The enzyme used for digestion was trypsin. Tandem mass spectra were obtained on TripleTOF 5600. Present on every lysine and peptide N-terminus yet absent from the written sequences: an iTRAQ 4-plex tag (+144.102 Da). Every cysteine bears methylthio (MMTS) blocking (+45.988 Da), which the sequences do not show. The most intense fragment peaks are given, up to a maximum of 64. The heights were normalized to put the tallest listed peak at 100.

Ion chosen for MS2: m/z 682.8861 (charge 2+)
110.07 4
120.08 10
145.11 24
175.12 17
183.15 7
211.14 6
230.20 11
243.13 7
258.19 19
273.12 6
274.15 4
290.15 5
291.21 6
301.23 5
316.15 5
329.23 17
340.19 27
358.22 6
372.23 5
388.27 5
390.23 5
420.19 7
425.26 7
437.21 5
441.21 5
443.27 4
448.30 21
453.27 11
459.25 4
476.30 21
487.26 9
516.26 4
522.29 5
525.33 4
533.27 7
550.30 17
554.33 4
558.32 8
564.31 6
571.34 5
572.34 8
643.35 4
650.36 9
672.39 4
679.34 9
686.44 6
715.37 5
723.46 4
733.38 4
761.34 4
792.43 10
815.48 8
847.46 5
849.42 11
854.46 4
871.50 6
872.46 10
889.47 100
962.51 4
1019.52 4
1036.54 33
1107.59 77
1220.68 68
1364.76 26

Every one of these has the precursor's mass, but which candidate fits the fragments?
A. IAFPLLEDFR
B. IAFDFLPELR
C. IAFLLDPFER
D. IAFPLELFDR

IAFPLELFDR, candidate D. b and y ions matched to peaks: 11 for A, 7 for B, 7 for C and 14 for D.

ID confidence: 0.99
Ion assignments: 175.12 y(1); 290.15 y(2); 437.21 y(3); 550.30 y(4); 679.34 y(5); 792.43 y(6); 889.47 y(7); 1036.54 y(8); 1107.59 y(9); 258.19 b(1); 329.23 b(2); 476.30 b(3); 686.44 b(5); 815.48 b(6); 273.12 y(2)-NH3; 420.19 y(3)-NH3; 533.27 y(4)-NH3; 872.46 y(7)-NH3; 1019.52 y(8)-NH3; 230.20 a(1); 448.30 a(3); 183.15 internal-PL-CO; 211.14 internal-PL; 243.13 internal-LE; 340.19 internal-PLE; 487.26 internal-FPLE; 715.37 internal-PLELFD; 120.08 imm(F); 145.11 tag ion